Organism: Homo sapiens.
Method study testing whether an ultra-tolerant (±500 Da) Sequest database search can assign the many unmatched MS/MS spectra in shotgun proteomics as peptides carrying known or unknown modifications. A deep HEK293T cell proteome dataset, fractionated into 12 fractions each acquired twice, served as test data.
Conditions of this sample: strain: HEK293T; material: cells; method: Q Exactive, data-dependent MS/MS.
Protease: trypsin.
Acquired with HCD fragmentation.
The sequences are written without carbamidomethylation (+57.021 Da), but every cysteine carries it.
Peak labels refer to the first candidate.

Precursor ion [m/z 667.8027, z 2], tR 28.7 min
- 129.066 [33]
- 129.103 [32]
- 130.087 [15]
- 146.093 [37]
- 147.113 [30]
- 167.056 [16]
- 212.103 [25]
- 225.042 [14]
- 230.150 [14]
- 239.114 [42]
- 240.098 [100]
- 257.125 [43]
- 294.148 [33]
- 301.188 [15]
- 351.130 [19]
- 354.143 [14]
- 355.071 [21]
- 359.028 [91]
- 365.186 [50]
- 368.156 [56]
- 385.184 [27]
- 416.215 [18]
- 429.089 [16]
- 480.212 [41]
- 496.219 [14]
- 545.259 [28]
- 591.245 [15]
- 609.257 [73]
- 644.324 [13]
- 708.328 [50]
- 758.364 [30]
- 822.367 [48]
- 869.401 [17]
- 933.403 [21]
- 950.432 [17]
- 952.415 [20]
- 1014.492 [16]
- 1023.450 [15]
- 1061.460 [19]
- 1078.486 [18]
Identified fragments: 147.113 y1, 294.148 y2, 365.186 y3, 480.212 y4, 609.257 y5, 708.328 y6, 822.367 y7, 950.432 y8, 1078.486 y9, 257.125 b2, 385.184 b3, 129.103 y1-H2O, 130.087 y1-NH3, 230.150 y2-CH4SO, 301.188 y3-CH4SO, 416.215 y4-CH4SO, 545.259 y5-CH4SO, 591.245 y5-H2O, 644.324 y6-CH4SO, 758.364 y7-CH4SO, 933.403 y8-NH3, 1014.492 y9-CH4SO, 1061.460 y9-NH3, 239.114 b2-H2O, 240.098 b2-NH3, 368.156 b3-NH3, 496.219 b4-NH3, 952.415 b8-H2O, 1023.450 b9-H2O
Top candidate: QQQQNVEDAM[Oxidation]K
Assignment confidence: 0.99
Modifications: oxidation on M10
Chemical formula: C52H87N17O22S
Calculated mass: 1333.5932 Da
Mass error: -1.8 ppm
Intensity explained: 75%
Bonds covered: 9 of 10
Taxon: Homo sapiens
Precursor neutral mass: 1333.591 Da